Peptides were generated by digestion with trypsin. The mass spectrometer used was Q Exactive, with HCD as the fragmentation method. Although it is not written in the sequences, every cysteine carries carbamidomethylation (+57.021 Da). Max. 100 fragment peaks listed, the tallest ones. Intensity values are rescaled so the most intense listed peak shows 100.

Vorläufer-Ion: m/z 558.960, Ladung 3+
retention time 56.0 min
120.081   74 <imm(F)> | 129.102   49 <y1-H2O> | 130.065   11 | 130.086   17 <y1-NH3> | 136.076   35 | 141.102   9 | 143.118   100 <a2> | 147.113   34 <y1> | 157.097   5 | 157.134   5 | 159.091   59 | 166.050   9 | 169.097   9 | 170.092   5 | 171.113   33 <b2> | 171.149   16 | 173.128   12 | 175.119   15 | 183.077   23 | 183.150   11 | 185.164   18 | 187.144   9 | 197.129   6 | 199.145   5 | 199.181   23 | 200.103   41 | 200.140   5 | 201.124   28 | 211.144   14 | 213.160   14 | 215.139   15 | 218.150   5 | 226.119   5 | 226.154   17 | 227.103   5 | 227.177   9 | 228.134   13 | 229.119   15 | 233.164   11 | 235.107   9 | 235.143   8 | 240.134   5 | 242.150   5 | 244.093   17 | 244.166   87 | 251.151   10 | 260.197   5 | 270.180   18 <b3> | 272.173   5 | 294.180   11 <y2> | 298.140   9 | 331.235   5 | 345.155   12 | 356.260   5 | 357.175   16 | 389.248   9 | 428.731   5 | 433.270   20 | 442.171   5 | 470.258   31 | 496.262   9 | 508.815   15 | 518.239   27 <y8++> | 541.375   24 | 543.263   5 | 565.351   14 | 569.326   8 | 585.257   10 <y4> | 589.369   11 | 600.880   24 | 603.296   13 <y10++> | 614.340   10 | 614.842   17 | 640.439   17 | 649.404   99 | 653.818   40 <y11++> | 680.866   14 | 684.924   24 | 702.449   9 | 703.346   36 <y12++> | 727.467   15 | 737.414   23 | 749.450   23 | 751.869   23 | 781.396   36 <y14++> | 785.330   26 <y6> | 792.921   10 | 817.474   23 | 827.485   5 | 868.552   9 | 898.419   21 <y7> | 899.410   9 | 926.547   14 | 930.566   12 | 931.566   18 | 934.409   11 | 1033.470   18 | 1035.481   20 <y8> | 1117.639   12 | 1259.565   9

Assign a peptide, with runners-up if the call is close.
LGVVTGLHLAEMCFK
Confidence: secure, 99%

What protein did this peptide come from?
Protein Malvolio (PSYICH_LOCUS1651, A0A9P0CGS7), residues 108 to 122.

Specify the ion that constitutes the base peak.
mz=143.118; ion=a2; description=the first 2 residues (LG), charge 1+, minus CO